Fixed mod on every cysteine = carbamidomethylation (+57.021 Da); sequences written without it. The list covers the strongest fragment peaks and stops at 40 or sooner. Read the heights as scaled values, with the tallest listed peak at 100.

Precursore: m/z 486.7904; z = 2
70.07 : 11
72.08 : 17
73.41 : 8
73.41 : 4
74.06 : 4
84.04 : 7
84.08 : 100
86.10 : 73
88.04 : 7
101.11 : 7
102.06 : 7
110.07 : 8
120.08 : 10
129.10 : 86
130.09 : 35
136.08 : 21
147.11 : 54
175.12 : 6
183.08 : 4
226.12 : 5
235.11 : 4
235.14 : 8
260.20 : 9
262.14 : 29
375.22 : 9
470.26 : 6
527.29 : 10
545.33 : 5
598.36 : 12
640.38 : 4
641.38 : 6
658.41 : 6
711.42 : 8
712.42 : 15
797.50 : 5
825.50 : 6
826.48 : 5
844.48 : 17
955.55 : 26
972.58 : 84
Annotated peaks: 147.11 (y(1)) | 262.14 (y(2)) | 375.22 (y(3)) | 545.33 (y(5)) | 658.41 (y(6)) | 844.48 (y(8)) | 598.36 (b(6)) | 129.10 (y(1)-H2O) | 130.09 (y(1)-NH3) | 641.38 (y(6)-NH3) | 101.11 (a(1)) | 84.04 (imm E-H2O) | 84.08 (imm K-NH3) | 86.10 (imm L/I) | 88.04 (imm D) | 102.06 (imm E)
Leading candidate: KGELGIIDK
Chance of being right: 99%
Theoretical neutral mass: 971.5651 Da
Precursor error: +1.1 ppm
Intensity explained: 61%
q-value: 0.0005
Neutral mass: 971.566 Da
Order taken from the database: G2-E3, G5-I6

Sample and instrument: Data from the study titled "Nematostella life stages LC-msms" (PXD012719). organism=Nematostella vectensis. Digested with trypsin. Acquisition was done on Q Exactive. These are deconvoluted peaks, so an ion of higher charge, the precursor included, can appear at its 1+ m/z.